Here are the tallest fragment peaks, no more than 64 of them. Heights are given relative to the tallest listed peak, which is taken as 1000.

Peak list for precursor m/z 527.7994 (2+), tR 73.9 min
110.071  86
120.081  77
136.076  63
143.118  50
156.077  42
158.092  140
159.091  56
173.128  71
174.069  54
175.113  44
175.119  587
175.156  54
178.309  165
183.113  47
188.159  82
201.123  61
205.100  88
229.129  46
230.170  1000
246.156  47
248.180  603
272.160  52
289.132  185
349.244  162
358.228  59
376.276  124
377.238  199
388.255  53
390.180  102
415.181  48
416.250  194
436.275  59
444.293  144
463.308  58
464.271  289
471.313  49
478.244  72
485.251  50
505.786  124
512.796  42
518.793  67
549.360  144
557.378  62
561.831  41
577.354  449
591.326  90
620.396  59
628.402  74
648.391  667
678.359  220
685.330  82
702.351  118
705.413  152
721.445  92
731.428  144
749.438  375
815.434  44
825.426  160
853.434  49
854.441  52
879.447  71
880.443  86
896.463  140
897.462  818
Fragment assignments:
mz,ion
230.17,whole tag
648.39,b4
175.12,y1
577.35,b3
749.44,b5
464.27,b2
678.36,y6
377.24,b1
289.13,y2-NH3
349.24,a1
549.36,a3
731.43,b5-H2O
158.09,y1-NH3
390.18,y3-NH3
721.45,a5
591.33,y5
120.08,imm F
478.24,y4
173.13,internal SL-CO
518.79,precursor-H2O^2
201.12,internal SL
620.40,a4
436.28,a2
272.16,internal SLA
183.11,internal SL-H2O
Candidate sequences:
1. [TMT6plex]-FSLATMR (prob. 0.99)
Elemental formula: C44[13C]4H80N11[15N]O12S
Precursor error: -0.1 ppm
Bonds covered: 6 of 6
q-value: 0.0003
Observed mass: 1053.584 Da
Order not fixed by the main ion series: none

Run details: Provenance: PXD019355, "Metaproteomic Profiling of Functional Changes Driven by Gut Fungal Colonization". Source species: Mus musculus. Proteins were subjected to digestion with trypsin. Instrument: Orbitrap Fusion Lumos (fragmentation by HCD).